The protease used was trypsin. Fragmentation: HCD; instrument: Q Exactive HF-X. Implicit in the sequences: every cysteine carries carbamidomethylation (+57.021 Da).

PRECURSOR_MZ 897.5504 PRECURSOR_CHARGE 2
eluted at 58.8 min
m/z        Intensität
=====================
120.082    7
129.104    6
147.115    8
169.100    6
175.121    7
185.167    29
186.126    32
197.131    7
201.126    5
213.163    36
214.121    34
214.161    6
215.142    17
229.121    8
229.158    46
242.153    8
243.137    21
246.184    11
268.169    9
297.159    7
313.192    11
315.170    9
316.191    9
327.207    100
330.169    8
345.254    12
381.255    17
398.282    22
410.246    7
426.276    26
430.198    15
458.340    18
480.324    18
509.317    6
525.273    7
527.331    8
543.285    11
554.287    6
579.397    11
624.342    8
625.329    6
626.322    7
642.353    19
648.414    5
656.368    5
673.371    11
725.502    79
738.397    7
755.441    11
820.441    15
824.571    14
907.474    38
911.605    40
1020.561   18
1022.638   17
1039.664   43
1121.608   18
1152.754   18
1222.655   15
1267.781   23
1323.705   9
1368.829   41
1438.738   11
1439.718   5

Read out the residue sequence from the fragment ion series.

Precursor m/z = 897.5504, charge = 2+, neutral mass = 1793.086 Da.

Take water plus a proton (19.018) as the start and read the y series from the C-terminus:
y1 147.115: +128.097 = K
y2 246.184: +99.069 = V
y3 345.254: +99.070 = V
y4 458.340: +113.086 = L/I
y? 725.502: +267.162 = a gap, not read here
y? 824.571: +99.069 = V
y? 911.605: +87.034 = S
y? 1039.664: +128.059 = Q
y? 1152.754: +113.090 = L/I
y? 1267.781: +115.027 = D
y? 1368.829: +101.048 = T
Intact peptide (MH+) less the final y ion: 425.26 = a gap, not read here

b ladder from the N-terminus, baseline proton = 1.007:
b2 213.163: +212.156 = a gap consistent with L/I + V
b3 327.207: +114.044 = N
b4 426.276: +99.069 = V
b5 527.331: +101.055 = T
b6 642.353: +115.022 = D
b7 755.441: +113.088 = L/I

So far the sequence reads [212.156]NVTDLQSV[267.162]LVVK, with masses in place of the unread parts. Any L could be I.

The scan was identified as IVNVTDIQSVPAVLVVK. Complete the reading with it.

Gap 212.156 -> IV (212.152)
Gap 267.162 -> PAV (267.158)
Peptide mass: 1793.066 Da (calculated).

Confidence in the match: 99%
Assignments: 147.115 (y_1), 246.184 (y_2), 345.254 (y_3), 458.340 (y_4), 725.502 (y_7), 824.571 (y_8), 911.605 (y_9), 1039.664 (y_10), 1152.754 (y_11), 1267.781 (y_12), 1368.829 (y_13), 213.163 (b_2), 327.207 (b_3), 426.276 (b_4), 527.331 (b_5), 642.353 (b_6), 755.441 (b_7), 129.104 (y_1-H2O), 229.158 (y_2-NH3), 1022.638 (y_10-NH3), 509.317 (b_5-H2O), 624.342 (b_6-H2O), 625.329 (b_6-NH3), 185.167 (a_2), 398.282 (a_4), 169.100 (internal PA), 186.126 (internal VN-CO), 197.131 (internal VP), 201.126 (internal VT), 214.121 (internal VN), 229.121 (internal DI), 242.153 (internal IQ), 268.169 (internal VPA), 297.159 (internal NVT-H2O), 313.192 (internal VNV), 315.170 (internal NVT), 330.169 (internal TDI), 381.255 (internal PAVL), 430.198 (internal NVTD), 480.324 (internal PAVLV), 579.397 (internal PAVLVV)
Likely co-fragmented peptide: ELLDTTTLSFANEALR, charge 2, m/z 897.48; its peaks: 175.121 (y_1), 243.137 (b_2), 673.371 (y_6), 820.441 (y_7), 907.474 (y_8), 1020.561 (y_9), 1121.608 (y_10), 1222.655 (y_11), 1323.705 (y_12), 1438.738 (y_13)